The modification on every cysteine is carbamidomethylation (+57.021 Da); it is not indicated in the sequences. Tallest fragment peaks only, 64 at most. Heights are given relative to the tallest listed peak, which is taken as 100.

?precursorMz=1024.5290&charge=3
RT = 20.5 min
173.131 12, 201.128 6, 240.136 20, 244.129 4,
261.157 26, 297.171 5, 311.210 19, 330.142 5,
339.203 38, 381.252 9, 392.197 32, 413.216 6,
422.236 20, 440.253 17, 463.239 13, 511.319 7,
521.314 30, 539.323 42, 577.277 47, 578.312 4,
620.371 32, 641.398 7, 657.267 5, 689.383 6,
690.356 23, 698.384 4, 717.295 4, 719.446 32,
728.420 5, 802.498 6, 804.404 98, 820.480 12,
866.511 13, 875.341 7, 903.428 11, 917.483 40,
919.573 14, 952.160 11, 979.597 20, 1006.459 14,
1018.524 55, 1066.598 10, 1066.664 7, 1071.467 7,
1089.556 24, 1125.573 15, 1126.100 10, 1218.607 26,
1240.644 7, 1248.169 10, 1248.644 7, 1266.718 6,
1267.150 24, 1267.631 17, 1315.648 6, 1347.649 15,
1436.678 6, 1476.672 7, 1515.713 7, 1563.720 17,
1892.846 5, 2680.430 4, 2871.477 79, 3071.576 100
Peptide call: TVPAAVPAIVFLSGGQSEEEATLNLNAMNK
Reliability: very strong
Mods: none
Calculated monoisotopic mass: 3070.5645 Da
Precursor mass error: +0.2 ppm
Intensity explained: 74%
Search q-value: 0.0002
Residues the ladder does not order: T1-V2, P3-A5, P7-I9, F11-L12, G14-Q16, N29-K30
Peak assignments: y2 (261.16); y3 (392.20); y4 (463.24); y5 (577.28); y6 (690.36); y7 (804.40); y8 (917.48); y9 (1018.52); y10 (1089.56); y11 (1218.61); y12 (1347.65); y13 (1476.67); y14 (1563.72); y17++ (903.43); y18 (1892.85); y24++ (1267.15); y28 (2871.48); b5 (440.25); b6 (539.32); b9 (820.48); b10 (919.57); b27 (2680.43); y2-NH3 (244.13); b5-H2O (422.24); b6-H2O (521.31); b9-H2O (802.50); a2 (173.13); prec (3071.58); internal-PAA (240.14); internal-SGGQ (330.14); internal-VPAA (339.20); internal-VPAI (381.25); internal-NLNA (413.22); internal-PAIVFL (641.40)

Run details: The sample: organism: Hordeum vulgare; material: seed embryo; extract: phosphopeptide enrichment (HAMMOC). Protease for the digest: trypsin. MS instrument: TripleTOF 5600.